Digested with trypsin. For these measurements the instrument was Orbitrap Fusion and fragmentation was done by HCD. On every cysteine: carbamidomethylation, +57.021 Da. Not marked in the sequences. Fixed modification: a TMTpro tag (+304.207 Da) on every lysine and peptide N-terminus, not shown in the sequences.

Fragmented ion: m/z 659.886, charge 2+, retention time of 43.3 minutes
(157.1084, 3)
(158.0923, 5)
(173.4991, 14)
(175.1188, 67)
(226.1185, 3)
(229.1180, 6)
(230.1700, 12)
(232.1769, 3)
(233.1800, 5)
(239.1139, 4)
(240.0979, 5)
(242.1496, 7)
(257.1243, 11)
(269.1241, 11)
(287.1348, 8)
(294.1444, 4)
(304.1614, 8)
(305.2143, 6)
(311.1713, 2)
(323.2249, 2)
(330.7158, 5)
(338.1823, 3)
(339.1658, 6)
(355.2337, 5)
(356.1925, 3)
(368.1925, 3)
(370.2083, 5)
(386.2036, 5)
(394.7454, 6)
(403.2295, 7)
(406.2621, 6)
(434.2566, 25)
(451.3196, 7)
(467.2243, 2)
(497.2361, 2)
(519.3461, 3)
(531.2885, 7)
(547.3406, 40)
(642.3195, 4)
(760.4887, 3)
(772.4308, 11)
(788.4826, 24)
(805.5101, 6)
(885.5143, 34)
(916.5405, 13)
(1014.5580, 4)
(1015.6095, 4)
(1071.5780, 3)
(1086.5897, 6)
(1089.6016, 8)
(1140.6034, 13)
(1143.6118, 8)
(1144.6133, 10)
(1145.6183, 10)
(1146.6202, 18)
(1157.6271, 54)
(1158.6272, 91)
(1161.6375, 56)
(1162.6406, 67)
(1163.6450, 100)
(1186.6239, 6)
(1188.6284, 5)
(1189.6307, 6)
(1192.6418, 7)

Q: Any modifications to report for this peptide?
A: Negative.

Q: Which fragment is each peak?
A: 175.1188 y1+ | 304.1614 y2+ | 403.2295 y3+ | 531.2885 y4+ | 772.4308 y6+ | 885.5143 y7+ | 434.2566 b1+ | 547.3406 b2+ | 788.4826 b4+ | 916.5405 b5+ | 1015.6095 b6+ | 157.1084 y1-H2O+ | 158.0923 y1-NH3+ | 287.1348 y2-NH3+ | 386.2036 y3-NH3+ | 642.3195 y5-NH3+ | 406.2621 a1+ | 519.3461 a2+ | 760.4887 a4+ | 355.2337 int(LLQ) | 356.1925 int(QQV) | 370.2083 int(LQQ) | 305.2143 whole tag

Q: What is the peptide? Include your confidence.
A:
1. ELLQQVER	secure

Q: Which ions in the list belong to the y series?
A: y1, y2, y3, y4, y6 and y7.

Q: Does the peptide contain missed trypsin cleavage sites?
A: There are none.